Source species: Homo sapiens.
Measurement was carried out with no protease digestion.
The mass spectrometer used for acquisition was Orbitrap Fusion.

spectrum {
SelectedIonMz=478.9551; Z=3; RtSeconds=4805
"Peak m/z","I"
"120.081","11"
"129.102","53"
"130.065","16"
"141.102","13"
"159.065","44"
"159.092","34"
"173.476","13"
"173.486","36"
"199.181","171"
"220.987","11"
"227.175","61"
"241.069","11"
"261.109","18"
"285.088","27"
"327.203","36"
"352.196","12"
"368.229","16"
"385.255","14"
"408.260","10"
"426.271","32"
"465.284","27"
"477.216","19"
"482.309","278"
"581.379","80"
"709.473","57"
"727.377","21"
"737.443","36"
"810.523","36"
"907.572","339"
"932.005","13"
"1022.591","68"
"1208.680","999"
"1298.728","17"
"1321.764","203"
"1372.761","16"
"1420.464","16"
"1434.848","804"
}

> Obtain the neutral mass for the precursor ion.
M = (m/z − 1.00728) × 3 = 1433.843 Da.

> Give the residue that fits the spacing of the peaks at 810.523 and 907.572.
Between the peaks lies a gap of 97.049, matching proline (P), for which the residue mass is 97.053.

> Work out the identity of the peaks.
159.09 imm W | 199.18 a2 | 227.18 b2 | 327.20 int PTK | 368.23 y3-NH3 | 385.26 y3 | 426.27 int PTKV | 465.28 y4-NH3 | 482.31 y4 | 581.38 y5 | 709.47 y6 | 810.52 y7 | 907.57 y8 | 1022.59 y9 | 1208.68 y10 | 1321.76 y11 | 1434.85 p

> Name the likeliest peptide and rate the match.
  LLWDPTKVPPRL	confident, 99%

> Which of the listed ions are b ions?
b2.

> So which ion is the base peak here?
The ion observed at m/z 1208.680 is y10. It represents the last 10 residues (WDPTKVPPRL), charge 1+.

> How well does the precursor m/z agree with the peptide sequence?
From the calculated m/z, 478.9538, an error of +2.8 ppm follows.